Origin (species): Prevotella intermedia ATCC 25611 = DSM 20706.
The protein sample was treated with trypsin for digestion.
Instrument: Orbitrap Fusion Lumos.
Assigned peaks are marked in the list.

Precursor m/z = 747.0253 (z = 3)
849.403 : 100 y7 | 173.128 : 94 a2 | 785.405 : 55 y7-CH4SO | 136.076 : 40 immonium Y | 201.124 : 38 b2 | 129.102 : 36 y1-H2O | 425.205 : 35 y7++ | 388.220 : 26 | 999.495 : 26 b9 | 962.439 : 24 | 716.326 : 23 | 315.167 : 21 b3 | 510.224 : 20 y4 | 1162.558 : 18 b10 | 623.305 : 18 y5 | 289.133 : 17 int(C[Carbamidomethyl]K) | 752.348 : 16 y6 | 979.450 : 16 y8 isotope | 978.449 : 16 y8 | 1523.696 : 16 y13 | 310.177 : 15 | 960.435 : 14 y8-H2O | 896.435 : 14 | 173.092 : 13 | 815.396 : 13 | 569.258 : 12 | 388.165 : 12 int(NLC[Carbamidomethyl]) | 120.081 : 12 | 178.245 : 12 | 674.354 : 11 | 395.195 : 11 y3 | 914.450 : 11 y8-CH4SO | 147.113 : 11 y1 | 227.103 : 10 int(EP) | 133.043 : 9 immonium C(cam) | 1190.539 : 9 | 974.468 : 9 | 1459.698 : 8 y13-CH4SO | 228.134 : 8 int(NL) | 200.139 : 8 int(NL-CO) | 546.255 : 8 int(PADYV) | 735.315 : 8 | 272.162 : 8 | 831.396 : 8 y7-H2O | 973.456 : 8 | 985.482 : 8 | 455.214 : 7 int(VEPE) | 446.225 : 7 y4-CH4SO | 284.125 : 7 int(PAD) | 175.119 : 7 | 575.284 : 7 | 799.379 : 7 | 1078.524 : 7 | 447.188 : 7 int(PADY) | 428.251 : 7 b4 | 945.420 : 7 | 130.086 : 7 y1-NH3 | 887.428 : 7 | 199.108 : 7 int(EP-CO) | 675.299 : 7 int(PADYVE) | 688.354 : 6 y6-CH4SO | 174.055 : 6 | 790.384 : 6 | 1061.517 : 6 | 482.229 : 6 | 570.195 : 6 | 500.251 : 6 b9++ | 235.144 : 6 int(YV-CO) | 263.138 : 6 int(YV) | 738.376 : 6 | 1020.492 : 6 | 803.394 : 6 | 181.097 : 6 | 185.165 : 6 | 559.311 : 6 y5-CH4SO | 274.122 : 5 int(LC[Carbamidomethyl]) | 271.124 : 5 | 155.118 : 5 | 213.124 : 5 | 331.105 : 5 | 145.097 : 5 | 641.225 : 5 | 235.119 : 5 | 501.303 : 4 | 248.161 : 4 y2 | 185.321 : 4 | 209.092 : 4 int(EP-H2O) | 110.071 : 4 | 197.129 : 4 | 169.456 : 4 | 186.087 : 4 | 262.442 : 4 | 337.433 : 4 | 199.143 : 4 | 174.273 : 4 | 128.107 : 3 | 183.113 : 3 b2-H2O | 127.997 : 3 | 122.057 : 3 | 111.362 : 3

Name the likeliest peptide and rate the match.
TVNLC[Carbamidomethyl]KPADYVEPEIDM[Oxidation]TK - 99%

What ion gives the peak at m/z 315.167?
It is b3 at m/z 315.167: the first 3 residues (TVN), charge 1+.

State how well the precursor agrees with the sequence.
The calculated m/z equals 747.0256; accordingly, the error equals -0.3 ppm.

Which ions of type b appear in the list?
b2, b3, b4, b9 and b10.